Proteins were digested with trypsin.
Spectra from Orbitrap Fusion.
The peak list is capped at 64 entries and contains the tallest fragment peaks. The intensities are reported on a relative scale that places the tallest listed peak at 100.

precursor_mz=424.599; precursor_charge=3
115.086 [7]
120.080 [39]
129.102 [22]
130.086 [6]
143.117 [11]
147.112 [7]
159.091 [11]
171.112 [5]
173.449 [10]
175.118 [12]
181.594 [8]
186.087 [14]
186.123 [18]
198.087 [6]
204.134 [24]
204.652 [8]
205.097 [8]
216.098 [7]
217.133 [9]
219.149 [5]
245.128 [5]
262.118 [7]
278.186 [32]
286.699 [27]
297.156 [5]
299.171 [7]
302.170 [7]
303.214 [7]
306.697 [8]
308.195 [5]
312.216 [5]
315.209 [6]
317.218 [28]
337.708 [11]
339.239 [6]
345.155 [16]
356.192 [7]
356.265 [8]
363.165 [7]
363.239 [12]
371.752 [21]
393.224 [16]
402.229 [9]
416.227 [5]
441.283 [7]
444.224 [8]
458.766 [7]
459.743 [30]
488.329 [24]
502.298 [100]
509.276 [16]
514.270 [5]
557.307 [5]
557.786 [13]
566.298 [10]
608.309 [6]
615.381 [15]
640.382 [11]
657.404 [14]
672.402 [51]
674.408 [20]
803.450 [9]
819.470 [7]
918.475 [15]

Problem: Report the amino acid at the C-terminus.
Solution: Lysine, K.

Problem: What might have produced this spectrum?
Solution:
  KKVPFGIGQIGK: secure

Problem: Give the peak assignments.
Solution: 147.11 -> y1, 204.13 -> y2, 317.22 -> y3, 502.30 -> y5, 615.38 -> y6, 308.20 -> y6^2, 672.40 -> y7, 819.47 -> y8, 458.77 -> y9^2, 129.10 -> b2^2, 356.27 -> b3, 657.40 -> b6, 130.09 -> y1-NH3, 186.12 -> y2-H2O, 339.24 -> b3-NH3, 640.38 -> b6-NH3, 299.17 -> int(IGQ), 356.19 -> int(GIGQ), 120.08 -> immonium F